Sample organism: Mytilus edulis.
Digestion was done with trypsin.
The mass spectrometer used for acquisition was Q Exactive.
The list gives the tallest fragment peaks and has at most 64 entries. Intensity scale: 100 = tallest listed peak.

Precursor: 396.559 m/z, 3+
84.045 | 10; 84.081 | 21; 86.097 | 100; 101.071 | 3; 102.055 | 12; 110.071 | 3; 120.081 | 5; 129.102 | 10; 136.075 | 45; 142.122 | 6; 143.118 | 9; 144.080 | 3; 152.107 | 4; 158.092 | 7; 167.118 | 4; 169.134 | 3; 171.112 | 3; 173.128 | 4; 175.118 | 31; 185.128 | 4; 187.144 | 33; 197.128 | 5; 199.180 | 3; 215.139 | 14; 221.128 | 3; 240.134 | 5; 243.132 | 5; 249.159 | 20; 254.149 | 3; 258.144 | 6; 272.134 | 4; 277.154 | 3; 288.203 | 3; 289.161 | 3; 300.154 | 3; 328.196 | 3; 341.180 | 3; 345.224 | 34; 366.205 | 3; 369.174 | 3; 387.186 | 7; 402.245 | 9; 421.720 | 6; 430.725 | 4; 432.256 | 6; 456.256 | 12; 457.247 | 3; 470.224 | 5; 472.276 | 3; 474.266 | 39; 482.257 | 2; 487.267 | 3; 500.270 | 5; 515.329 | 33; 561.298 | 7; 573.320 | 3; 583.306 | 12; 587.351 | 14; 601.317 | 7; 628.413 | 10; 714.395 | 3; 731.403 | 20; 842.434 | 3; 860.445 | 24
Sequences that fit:
  KEELTLEGIR | good, 90%
Modified residues: none | Calculated mass: 1186.6558 Da | Matched intensity: 60% | Measured neutral mass: 1186.655 Da
Fragment matches: 84.045 imm E-18 | 84.081 imm K-17 | 86.097 imm L/I | 102.055 imm E | 143.118 internal GI-28 | 158.092 y1-17 | 171.112 internal GI | 175.118 y1 | 187.144 internal LT-28 | 197.128 internal LT-18 | 215.139 internal LT | 240.134 b2-18 | 243.132 internal EL | 258.144 b2 | 288.203 y2 | 300.154 internal LEG | 328.196 y3-17 | 345.224 y3 | 369.174 b3-18 | 387.186 b3 | 456.256 y4-18 | 472.276 a4 | 474.266 y4 | 482.257 b4-18 | 500.270 b4 | 573.320 a5 | 583.306 b5-18 | 587.351 y5 | 601.317 b5 | 714.395 b6